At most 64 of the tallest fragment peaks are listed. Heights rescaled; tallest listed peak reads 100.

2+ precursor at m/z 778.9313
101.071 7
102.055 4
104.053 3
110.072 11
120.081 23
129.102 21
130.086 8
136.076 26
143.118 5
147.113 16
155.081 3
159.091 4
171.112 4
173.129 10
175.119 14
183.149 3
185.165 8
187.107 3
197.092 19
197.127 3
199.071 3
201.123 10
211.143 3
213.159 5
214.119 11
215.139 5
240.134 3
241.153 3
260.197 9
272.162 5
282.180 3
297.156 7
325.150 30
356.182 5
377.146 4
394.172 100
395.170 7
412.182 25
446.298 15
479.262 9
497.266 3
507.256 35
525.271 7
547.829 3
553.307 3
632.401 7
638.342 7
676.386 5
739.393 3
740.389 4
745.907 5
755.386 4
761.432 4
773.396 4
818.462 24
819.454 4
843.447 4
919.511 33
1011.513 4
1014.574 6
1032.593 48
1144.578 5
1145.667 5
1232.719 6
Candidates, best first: {"VD[Dehydrated]QSILTGESVSVIK": "probable"}
Mods: dehydration on D2
Formula: C68H117N17O24
Bonds covered: 11 of 14
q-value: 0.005
Order taken from the database: V1-D2, S10-V11, S12-V13
Explained peaks: 101.071 [Imm-Q] | 102.055 [Imm-E] | 129.102 [y1-H2O] | 130.086 [y1-NH3] | 147.113 [y1] | 173.129 [internal SI-CO] | 185.165 [internal VI-CO] | 187.107 [internal SV] | 197.092 [b2] | 197.127 [internal LT-H2O] | 201.123 [internal SI] | 213.159 [internal VI] | 215.139 [internal LT] | 260.197 [y2] | 272.162 [internal LTG] | 297.156 [a3] | 325.150 [b3] | 394.172 [b4-H2O] | 412.182 [b4] | 446.298 [y4] | 507.256 [b5-H2O] | 525.271 [b5] | 632.401 [y6] | 638.342 [b6] | 739.393 [b7] | 761.432 [y7] | 818.462 [y8] | 919.511 [y9] | 1014.574 [y10-H2O] | 1032.593 [y10] | 1145.667 [y11] | 1232.719 [y12]

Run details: The material is from Mus musculus. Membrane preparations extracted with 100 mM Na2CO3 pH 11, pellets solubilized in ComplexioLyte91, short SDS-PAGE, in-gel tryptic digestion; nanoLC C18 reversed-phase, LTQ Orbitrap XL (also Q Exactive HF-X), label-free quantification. Sample conditions: genotype: wild type; material: skeletal muscle; extract: integral membrane fraction (carbonate-extracted); time: adult. Cleaved with trypsin.